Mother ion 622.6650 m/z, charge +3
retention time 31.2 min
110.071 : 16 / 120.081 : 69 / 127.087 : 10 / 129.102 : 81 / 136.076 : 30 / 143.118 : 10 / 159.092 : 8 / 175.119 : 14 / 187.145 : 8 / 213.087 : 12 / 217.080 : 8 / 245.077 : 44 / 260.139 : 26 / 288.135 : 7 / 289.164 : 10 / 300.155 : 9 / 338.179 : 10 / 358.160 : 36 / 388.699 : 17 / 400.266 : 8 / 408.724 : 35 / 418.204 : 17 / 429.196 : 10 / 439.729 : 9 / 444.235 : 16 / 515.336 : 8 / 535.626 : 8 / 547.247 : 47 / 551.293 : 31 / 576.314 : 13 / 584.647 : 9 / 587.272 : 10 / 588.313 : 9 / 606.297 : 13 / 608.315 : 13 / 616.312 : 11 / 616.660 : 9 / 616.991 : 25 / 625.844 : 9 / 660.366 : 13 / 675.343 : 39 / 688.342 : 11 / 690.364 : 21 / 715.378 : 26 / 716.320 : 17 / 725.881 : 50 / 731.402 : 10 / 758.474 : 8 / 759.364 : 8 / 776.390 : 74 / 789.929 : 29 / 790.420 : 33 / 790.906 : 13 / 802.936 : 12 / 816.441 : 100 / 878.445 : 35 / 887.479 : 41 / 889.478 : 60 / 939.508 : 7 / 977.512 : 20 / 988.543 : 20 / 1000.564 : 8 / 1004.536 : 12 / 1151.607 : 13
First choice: [+26.0157]-NFKAEVYVLTKEEGGR
Reliability: 65%
Observed mass: 1864.973 Da
Annotated peaks: 175.119 y1, 289.164 y3, 418.204 y4, 547.247 y5, 675.343 y6, 338.179 y6^2, 776.390 y7, 388.699 y7^2, 889.478 y8, 988.543 y9, 1151.607 y10, 625.844 y11^2, 690.364 y12^2, 725.881 y13^2, 789.929 y14^2, 288.135 b2, 616.312 b5, 715.378 b6, 878.445 b7, 439.729 b7^2, 977.512 b8, 660.366 b11^2, 759.364 y7-NH3, 260.139 a2, 588.313 a5, 616.660 precursor-H2O^3, 616.991 precursor-NH3^3, 300.155 int AEV, 120.081 Imm-F, 136.076 Imm-Y

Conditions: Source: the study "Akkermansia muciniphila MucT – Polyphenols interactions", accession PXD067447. The sample material stems from Akkermansia muciniphila ATCC BAA-835. Conditions of this sample: strain: MucT (ATCC BAA-835); material: cells; medium: basal medium; treatment: vehicle control; time: 12 h. Proteolysis was carried out with trypsin. Measured on Orbitrap Exploris 480 (HCD).